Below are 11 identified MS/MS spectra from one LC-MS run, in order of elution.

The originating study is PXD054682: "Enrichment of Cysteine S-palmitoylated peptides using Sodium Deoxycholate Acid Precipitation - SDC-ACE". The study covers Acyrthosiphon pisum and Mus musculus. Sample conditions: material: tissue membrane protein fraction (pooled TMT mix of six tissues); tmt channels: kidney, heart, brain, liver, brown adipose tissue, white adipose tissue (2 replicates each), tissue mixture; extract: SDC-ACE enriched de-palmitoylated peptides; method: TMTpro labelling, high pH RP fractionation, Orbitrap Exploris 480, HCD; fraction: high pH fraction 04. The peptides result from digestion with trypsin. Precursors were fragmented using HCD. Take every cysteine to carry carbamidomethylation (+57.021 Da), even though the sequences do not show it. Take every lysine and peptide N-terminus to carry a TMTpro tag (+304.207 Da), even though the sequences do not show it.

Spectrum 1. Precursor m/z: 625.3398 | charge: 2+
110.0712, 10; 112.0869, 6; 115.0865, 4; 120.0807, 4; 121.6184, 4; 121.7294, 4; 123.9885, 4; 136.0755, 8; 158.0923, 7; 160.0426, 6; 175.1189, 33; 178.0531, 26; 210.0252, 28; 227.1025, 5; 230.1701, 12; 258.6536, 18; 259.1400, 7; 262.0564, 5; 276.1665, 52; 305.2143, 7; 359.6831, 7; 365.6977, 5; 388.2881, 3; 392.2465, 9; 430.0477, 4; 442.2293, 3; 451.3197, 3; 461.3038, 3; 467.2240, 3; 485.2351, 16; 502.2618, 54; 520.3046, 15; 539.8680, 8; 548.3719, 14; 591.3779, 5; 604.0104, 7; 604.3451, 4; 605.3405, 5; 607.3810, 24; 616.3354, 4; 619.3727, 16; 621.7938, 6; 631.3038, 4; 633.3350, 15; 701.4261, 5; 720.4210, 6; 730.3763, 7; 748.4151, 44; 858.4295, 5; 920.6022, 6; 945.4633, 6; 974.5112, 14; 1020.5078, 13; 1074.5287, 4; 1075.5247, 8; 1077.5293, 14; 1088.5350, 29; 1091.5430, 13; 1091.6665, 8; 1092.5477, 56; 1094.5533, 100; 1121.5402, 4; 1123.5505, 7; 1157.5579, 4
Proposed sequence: SQVEPETR 99%
Calculated mass: 1248.6635 Da
Precursor error: +1.3 ppm
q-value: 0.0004
From protein: Carboxypeptidase N catalytic chain (Cpn1, Q9JJN5)
Location: 191-198
What each peak is: 502.2618 is y4, 276.1665 is y2, 748.4151 is b4, 175.1189 is y1, 485.2351 is y4-17, 619.3727 is b3, 520.3046 is b2, 974.5112 is b6, 392.2465 is b1, 259.1400 is y2-17, 305.2143 is whole tag, 158.0923 is y1-17, 730.3763 is y6, 112.0869 is immonium R-17, 720.4210 is a4, 591.3779 is a3, 858.4295 is y7, 616.3354 is precursor-18^2, 631.3038 is y5

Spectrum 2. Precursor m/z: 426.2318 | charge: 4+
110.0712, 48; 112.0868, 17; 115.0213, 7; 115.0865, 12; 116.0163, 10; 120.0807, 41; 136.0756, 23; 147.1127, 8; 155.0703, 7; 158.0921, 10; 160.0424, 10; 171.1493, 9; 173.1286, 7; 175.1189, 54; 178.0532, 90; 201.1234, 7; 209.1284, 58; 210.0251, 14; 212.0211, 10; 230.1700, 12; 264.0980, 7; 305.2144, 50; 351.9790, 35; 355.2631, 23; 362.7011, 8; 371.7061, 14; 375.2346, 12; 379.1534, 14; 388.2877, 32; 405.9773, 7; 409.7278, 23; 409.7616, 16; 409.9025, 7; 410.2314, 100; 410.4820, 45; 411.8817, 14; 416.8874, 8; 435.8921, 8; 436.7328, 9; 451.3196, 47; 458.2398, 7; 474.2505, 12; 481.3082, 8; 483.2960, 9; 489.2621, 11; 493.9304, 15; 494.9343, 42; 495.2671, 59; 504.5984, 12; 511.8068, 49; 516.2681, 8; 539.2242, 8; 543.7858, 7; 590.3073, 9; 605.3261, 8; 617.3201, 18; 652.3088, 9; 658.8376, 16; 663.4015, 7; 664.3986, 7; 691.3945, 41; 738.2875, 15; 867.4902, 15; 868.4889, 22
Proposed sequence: M[+15.9949]FREGRTETVR 90%
Calculated mass: 1700.8953 Da
Precursor error: +1.7 ppm
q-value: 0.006
From protein: Carnitine O-palmitoyltransferase 1, muscle isoform (Cpt1b, Q924X2)
Location: 596-606
What each peak is: 410.2314 is precursor-64^4, 175.1189 is y1, 305.2144 is whole tag, 410.4820 is precursor-64^4+i, 120.0807 is immonium F, 409.7278 is y7^2, 617.3201 is y10-17^2, 112.0868 is immonium R-17, 375.2346 is y3, 474.2505 is y8^2, 158.0921 is y1-17, 605.3261 is y5, 543.7858 is y9-17^2

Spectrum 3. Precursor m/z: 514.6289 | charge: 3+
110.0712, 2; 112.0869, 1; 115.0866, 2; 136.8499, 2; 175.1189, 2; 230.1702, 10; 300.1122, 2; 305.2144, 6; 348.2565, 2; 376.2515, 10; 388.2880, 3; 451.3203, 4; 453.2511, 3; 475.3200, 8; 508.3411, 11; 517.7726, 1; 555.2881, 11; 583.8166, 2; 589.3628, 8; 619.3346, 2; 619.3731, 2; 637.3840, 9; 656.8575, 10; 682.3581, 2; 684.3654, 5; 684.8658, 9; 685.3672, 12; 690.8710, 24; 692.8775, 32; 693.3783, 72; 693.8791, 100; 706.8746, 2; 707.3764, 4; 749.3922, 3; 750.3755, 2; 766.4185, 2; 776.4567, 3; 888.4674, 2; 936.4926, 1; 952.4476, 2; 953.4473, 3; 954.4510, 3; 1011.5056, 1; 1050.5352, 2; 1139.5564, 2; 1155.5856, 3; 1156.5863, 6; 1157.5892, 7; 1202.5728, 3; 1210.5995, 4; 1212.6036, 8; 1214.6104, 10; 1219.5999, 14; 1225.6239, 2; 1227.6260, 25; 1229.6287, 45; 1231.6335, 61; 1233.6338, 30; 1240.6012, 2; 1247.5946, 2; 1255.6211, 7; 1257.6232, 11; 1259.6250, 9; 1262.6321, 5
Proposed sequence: AVNCREGK 90%
Calculated mass: 1540.8641 Da
Precursor error: +0.5 ppm
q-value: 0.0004
From protein: Ubiquitin carboxyl-terminal hydrolase 9X (Usp9x, P70398)
Location: 746-753
What each peak is: 508.3411 is y2, 376.2515 is b1, 637.3840 is y3, 589.3628 is b3, 475.3200 is b2, 305.2144 is whole tag, 451.3203 is y1, 776.4567 is y4-17, 453.2511 is b5^2, 749.3922 is b4, 619.3731 is y3-18, 583.8166 is y7^2, 1050.5352 is y6-17, 888.4674 is b5-17, 348.2565 is a1, 517.7726 is b6^2, 112.0869 is immonium R-17, 936.4926 is y5-17

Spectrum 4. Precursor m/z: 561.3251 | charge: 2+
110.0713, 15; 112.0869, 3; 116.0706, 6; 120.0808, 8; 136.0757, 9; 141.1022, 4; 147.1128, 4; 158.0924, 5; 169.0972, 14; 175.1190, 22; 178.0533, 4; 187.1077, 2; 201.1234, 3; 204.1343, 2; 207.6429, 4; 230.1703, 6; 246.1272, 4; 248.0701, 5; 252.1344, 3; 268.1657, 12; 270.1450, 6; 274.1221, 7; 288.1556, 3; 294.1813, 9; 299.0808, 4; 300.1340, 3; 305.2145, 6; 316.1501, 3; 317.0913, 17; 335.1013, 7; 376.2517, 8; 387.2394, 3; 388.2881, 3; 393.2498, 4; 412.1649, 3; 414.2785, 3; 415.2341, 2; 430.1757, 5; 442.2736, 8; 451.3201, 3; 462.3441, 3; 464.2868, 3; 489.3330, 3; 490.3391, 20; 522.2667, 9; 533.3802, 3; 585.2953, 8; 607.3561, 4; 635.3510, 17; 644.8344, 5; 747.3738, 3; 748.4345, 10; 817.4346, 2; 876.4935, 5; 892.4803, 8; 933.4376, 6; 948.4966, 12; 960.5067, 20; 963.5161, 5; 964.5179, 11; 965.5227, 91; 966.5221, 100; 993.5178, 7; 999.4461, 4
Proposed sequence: GCLIQAR 90%
Calculated mass: 1120.6348 Da
Precursor error: +0.8 ppm
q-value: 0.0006
From protein: C2 domain-containing protein 5 (C2cd5, Q7TPS5)
Location: 511-517
What each peak is: 175.1190 is y1, 635.3510 is b3, 748.4345 is b4, 522.2667 is b2, 305.2145 is whole tag, 158.0924 is y1-17, 876.4935 is b5, 607.3561 is a3, 112.0869 is immonium R-17

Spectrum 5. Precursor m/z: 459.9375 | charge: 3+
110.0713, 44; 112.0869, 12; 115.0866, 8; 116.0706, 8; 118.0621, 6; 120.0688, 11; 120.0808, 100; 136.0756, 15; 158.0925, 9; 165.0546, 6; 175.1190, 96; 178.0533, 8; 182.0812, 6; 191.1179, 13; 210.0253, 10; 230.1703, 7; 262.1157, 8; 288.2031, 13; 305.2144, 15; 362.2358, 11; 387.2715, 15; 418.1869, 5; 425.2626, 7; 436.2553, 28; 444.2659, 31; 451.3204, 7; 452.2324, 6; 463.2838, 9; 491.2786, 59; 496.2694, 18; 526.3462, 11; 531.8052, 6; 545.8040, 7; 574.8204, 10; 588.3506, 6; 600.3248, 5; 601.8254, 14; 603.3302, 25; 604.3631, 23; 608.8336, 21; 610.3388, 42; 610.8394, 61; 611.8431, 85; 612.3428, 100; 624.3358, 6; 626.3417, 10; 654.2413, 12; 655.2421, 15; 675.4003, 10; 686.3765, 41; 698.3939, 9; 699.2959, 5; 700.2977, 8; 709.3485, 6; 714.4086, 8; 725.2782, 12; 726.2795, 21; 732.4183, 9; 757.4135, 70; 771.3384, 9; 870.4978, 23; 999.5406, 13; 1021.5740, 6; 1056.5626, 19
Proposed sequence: GEIACRVIR 99%
Calculated mass: 1376.7883 Da
Precursor error: +1.7 ppm
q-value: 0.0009
From protein: Methylcrotonoyl-CoA carboxylase subunit alpha, mitochondrial (Mccc1, Q99MR8)
Location: 54-62
What each peak is: 175.1190 is y1, 757.4135 is y6-17, 491.2786 is b2, 686.3765 is y5-17, 444.2659 is y7^2, 604.3631 is b3, 870.4978 is y7-17, 496.2694 is b6^2, 387.2715 is y3, 305.2144 is whole tag, 999.5406 is y8-17, 288.2031 is y2, 112.0869 is immonium R-17, 526.3462 is y4-17, 362.2358 is b1, 675.4003 is b4, 158.0925 is y1-17, 463.2838 is a2, 545.8040 is b7^2

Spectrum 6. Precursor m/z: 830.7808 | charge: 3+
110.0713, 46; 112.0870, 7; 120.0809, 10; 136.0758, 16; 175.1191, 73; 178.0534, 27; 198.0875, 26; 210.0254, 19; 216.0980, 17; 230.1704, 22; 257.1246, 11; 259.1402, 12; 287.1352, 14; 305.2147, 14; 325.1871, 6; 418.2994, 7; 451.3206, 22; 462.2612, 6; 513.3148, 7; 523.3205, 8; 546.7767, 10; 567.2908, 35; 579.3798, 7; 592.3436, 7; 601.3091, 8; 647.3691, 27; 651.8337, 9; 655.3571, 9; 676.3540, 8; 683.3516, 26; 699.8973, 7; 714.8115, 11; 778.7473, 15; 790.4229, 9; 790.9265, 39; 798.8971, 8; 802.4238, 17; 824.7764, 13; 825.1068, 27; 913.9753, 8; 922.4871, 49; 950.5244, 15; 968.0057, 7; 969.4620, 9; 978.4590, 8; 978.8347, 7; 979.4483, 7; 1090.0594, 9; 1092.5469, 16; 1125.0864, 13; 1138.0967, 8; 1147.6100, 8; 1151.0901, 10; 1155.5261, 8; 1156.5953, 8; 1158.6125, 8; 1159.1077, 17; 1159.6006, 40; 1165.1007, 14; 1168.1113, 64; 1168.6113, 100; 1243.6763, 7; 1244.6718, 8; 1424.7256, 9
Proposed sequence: LNDGFKDEATVTEMRR 90%
Calculated mass: 2489.3194 Da
Precursor error: +0.5 ppm
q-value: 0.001
From protein: Solute carrier family 12 member 3 (Slc12a3, P59158)
Location: 901-916
What each peak is: 175.1191 is y1, 922.4871 is y13^2, 1159.6006 is b15^2+2i, 790.9265 is b9-18^2, 647.3691 is b3, 825.1068 is precursor-17^3, 1159.1077 is b15^2+i, 1092.5469 is y9, 950.5244 is b12^2, 305.2147 is whole tag, 824.7764 is precursor-18^3, 120.0809 is immonium F, 546.7767 is y9^2, 913.9753 is y13-17^2, 1158.6125 is b15^2, 699.8973 is b7^2, 112.0870 is immonium R-17, 418.2994 is b1, 462.2612 is y3

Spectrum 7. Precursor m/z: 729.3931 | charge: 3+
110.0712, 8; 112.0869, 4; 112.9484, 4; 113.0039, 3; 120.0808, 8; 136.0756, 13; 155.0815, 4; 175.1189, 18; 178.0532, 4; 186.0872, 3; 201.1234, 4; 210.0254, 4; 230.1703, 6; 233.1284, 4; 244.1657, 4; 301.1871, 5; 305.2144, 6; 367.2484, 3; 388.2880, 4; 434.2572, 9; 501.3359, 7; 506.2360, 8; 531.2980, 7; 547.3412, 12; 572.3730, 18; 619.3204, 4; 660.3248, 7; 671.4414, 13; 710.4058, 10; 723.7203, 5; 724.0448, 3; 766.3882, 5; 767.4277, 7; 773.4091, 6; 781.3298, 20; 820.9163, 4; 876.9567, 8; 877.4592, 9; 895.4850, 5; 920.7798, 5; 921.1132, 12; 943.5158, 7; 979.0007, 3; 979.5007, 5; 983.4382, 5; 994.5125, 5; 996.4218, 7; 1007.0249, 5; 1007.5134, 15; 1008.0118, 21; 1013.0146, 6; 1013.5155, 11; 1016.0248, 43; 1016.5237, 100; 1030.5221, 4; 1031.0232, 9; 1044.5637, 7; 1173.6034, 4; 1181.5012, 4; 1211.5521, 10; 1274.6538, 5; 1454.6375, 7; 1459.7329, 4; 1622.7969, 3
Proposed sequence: EIYGQTETGLICRVSR 90%
Calculated mass: 2185.1486 Da
Precursor error: +4.1 ppm
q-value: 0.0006
From protein: Acyl-coenzyme A synthetase ACSM2, mitochondrial (Acsm2, Q8K0L3)
Location: 360-375
What each peak is: 175.1189 is y1, 136.0756 is immonium Y, 547.3412 is b2, 710.4058 is b3, 877.4592 is y15^2+i, 434.2572 is b1, 876.9567 is y15^2, 1044.5637 is y9-17, 943.5158 is y8-17, 531.2980 is y9^2, 767.4277 is b4, 660.3248 is y5-17, 305.2144 is whole tag, 773.4091 is y6-17, 979.5007 is b6-17, 895.4850 is b5, 1274.6538 is y11-17, 723.7203 is precursor-17^3, 1459.7329 is y13-17, 1173.6034 is y10-17, 112.0869 is immonium R-17, 1622.7969 is y14-17

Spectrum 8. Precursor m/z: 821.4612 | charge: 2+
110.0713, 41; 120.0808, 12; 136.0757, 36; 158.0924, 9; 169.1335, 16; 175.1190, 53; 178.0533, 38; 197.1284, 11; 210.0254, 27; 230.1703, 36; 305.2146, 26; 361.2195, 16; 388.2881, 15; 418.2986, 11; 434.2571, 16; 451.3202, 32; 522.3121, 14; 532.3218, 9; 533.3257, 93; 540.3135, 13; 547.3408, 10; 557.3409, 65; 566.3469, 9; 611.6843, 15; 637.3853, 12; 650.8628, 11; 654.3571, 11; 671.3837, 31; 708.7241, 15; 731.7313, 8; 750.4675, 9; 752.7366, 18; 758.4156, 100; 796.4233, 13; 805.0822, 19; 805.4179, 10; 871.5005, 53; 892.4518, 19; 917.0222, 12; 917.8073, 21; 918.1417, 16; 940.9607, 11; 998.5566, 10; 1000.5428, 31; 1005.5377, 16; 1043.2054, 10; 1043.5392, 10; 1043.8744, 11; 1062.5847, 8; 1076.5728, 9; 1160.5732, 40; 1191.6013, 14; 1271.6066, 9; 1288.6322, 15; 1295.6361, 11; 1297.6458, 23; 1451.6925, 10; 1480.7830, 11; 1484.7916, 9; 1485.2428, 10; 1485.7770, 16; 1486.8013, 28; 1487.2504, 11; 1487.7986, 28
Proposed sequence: ELCNALADK 90%
Calculated mass: 1640.9053 Da
Precursor error: +1.6 ppm
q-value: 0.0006
From protein: Unconventional myosin-VIIa (Myo7a, P97479)
Location: 1282-1290
What each peak is: 451.3202 is y1, 305.2146 is whole tag, 892.4518 is b5, 434.2571 is b1, 1005.5377 is b6, 1191.6013 is b8, 637.3853 is y3, 547.3408 is b2, 566.3469 is y2, 1076.5728 is b7, 750.4675 is y4
Probably co-isolated: IDPIKREDAGEYQCEISNPVSVR, charge 4, m/z 821.69; its peaks: 175.1190 is y1, 361.2195 is y3, 533.3257 is b2, 557.3409 is y5, 671.3837 is y6, 758.4156 is y7, 871.5005 is y8, 1000.5428 is y9, 1160.5732 is y10, 1288.6322 is y11, 1451.6925 is y12

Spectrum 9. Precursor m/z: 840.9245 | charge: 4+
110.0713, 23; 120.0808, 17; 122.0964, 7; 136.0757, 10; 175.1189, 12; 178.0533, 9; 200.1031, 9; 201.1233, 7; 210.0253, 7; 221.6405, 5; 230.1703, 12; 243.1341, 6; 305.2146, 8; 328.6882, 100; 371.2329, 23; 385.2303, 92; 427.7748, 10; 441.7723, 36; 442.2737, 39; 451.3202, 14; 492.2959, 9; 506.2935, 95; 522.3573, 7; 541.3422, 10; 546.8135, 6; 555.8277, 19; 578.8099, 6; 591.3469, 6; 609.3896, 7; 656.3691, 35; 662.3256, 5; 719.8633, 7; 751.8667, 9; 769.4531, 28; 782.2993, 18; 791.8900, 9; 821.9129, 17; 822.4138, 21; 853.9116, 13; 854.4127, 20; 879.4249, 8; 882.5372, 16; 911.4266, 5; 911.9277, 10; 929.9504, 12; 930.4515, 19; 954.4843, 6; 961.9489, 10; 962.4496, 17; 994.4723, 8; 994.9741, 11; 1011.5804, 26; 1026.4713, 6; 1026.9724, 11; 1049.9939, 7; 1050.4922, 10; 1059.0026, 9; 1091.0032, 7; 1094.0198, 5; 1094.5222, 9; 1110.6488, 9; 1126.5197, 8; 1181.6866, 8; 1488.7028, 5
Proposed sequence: HVDLLEVAQETDGFSGSDLKEM[+15.9949]CR 99%
Calculated mass: 3359.6623 Da
Precursor error: +2.0 ppm
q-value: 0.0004
From protein: Outer mitochondrial transmembrane helix translocase (Atad1, Q9D5T0)
Location: 281-304
What each peak is: 328.6882 is b3^2, 506.2935 is b6^2, 385.2303 is b4^2, 442.2737 is b1, 441.7723 is b5^2, 656.3691 is b3, 769.4531 is b4, 1011.5804 is b6, 110.0713 is immonium H, 822.4138 is y12-64^2+i, 854.4127 is y12^2+i, 930.4515 is y14-64^2+i, 555.8277 is b7^2, 821.9129 is y12-64^2, 120.0808 is immonium F, 962.4496 is y14^2+i, 882.5372 is b5, 853.9116 is y12^2, 929.9504 is y14-64^2, 175.1189 is y1, 994.9741 is y15-64^2+i, 1026.9724 is y15^2+i, 961.9489 is y14^2, 541.3422 is b2, 911.9277 is y13^2+i, 200.1031 is AQ internal, 1094.5222 is b18-17^2, 1110.6488 is b7, 751.8667 is y10^2, 879.4249 is y13-64^2, 994.4723 is y15-64^2, 1181.6866 is b8, 305.2146 is whole tag, 719.8633 is y10-64^2, 1026.4713 is y15^2, 591.3469 is b8^2, 243.1341 is LE internal, 578.8099 is y6^2, 546.8135 is y6-64^2, 911.4266 is y13^2, 221.6405 is b1^2

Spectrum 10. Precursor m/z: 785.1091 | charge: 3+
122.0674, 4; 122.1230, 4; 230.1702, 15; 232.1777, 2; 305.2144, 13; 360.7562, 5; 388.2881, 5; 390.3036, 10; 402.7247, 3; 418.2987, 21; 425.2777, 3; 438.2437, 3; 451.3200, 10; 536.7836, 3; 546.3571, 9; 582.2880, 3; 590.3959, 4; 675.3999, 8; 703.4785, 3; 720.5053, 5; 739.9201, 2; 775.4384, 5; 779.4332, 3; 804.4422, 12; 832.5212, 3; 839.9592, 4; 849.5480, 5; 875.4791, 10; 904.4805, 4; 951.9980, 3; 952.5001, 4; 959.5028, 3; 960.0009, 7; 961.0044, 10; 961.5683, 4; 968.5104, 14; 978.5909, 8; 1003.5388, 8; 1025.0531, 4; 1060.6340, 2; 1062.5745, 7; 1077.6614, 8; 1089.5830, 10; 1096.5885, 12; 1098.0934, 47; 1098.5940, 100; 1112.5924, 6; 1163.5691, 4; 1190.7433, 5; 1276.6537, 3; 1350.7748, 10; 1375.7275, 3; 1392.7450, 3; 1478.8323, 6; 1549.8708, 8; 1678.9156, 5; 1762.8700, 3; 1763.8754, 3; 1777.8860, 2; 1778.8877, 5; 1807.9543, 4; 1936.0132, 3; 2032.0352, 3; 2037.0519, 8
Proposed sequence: IQEEAQCLVEELRK 99%
Calculated mass: 2352.2968 Da
Precursor error: +3.7 ppm
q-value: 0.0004
From protein: Cytochrome P450 2B10 (Cyp2b10, P12791)
Location: 146-159
What each peak is: 418.2987 is b1, 968.5104 is y13^2, 305.2144 is whole tag, 804.4422 is b4, 451.3200 is y1, 875.4791 is b5, 390.3036 is a1, 1350.7748 is y8, 546.3571 is b2, 675.3999 is b3, 978.5909 is y5, 1003.5388 is b6, 1549.8708 is y10, 1077.6614 is y6, 960.0009 is y13-17^2, 1478.8323 is y9, 360.7562 is y3^2, 775.4384 is y10^2, 1190.7433 is y7, 720.5053 is y3, 849.5480 is y4, 1678.9156 is y11, 1163.5691 is b7, 1807.9543 is y12, 590.3959 is y2-17, 839.9592 is y11^2, 904.4805 is y12^2, 952.5001 is b13^2+i, 961.5683 is y5-17, 703.4785 is y3-17, 1276.6537 is b8, 779.4332 is precursor-17^3, 1936.0132 is y13, 951.9980 is b13^2, 832.5212 is y4-17, 959.5028 is y13-18^2, 1375.7275 is b9, 425.2777 is y4^2, 1060.6340 is y6-17, 739.9201 is y9^2

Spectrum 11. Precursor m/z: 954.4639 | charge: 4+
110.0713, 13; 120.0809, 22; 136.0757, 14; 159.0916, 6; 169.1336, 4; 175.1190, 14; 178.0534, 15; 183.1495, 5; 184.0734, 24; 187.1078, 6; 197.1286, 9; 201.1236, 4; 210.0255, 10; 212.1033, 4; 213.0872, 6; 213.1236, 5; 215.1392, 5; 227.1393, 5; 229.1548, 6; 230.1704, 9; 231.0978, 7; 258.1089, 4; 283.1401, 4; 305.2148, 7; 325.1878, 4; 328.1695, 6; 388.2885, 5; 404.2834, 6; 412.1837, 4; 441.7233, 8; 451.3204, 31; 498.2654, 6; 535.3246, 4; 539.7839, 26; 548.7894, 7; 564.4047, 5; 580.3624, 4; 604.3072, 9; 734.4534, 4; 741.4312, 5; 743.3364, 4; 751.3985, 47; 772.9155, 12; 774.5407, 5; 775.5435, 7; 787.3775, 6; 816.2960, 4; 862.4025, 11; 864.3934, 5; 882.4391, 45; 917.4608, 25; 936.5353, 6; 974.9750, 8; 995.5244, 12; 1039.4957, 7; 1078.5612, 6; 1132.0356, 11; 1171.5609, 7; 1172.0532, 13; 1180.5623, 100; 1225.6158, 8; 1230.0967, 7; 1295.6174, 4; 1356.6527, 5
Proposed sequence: VMSEMLTEMVPGQEDSSDLELLQELNRTCR 90%
Calculated mass: 3813.8218 Da
Precursor error: +1.2 ppm
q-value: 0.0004
From protein: TOM1-like protein 2 (Tom1l2, Q5SRX1)
Location: 237-266
What each peak is: 1180.5623 is y20^2, 751.3985 is b4, 882.4391 is b5, 917.4608 is y15^2, 175.1190 is y1, 1172.0532 is y20-17^2, 995.5244 is b6, 772.9155 is y12^2, 1132.0356 is y19^2, 197.1286 is VP internal, 974.9750 is y16^2, 1225.6158 is b8, 1230.0967 is y21^2, 305.2148 is whole tag, 1171.5609 is y20-18^2, 231.0978 is TE internal, 1039.4957 is y17^2, 404.2834 is b1, 213.0872 is TE-18 internal, 328.1695 is MVP internal, 787.3775 is y20^3, 1078.5612 is b7-18, 215.1392 is LT internal, 1356.6527 is b9, 1295.6174 is y22^2, 258.1089 is QE internal, 283.1401 is PGQ internal, 535.3246 is b2, 169.1336 is VP-28 internal, 412.1837 is PGQE internal